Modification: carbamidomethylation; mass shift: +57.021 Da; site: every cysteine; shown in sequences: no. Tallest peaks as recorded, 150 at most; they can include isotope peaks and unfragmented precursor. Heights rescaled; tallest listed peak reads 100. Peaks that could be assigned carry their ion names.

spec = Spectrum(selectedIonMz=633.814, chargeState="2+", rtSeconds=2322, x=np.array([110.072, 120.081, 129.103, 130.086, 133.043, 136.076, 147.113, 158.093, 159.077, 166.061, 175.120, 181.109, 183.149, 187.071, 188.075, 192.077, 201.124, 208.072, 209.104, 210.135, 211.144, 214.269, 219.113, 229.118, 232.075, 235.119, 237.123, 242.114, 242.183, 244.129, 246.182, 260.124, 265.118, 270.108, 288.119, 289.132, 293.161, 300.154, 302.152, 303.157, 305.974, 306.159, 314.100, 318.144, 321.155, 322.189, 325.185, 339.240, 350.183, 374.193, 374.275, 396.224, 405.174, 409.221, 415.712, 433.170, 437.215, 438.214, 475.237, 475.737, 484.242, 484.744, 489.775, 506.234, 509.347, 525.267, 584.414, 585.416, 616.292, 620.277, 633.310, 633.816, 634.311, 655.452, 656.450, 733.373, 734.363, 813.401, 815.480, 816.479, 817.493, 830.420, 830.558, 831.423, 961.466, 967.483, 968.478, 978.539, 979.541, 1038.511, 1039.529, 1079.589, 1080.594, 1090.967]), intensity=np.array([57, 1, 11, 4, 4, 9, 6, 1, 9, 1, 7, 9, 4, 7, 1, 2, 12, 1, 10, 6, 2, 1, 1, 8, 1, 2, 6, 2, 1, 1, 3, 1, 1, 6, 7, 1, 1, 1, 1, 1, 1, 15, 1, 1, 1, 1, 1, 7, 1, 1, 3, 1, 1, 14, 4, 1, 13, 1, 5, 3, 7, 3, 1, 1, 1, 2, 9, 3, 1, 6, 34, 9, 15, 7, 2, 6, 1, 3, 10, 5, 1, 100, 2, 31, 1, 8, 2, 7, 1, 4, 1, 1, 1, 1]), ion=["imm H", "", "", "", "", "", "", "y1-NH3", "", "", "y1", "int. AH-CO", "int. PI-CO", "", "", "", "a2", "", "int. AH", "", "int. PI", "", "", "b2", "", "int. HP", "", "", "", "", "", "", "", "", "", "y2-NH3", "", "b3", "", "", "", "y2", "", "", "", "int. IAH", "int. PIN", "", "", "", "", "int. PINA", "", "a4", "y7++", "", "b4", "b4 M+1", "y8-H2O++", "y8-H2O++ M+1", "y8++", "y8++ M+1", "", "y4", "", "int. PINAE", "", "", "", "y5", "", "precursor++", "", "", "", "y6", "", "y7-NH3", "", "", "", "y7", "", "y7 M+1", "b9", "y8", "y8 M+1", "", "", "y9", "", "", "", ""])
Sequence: DIAHPINAEMR 99%
Chemical formula: C53H87N17O17S
Calculated monoisotopic mass: 1265.6187 Da
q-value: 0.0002
Source protein: Putative septation protein SpoVG (spoVG, Q181B5)
Species: Clostridioides difficile
Neutral mass: 1265.613 Da

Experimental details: This sample is of Clostridioides difficile 630 origin. Proteins were subjected to digestion with trypsin. Spectra from Q Exactive HF, fragmentation method HCD.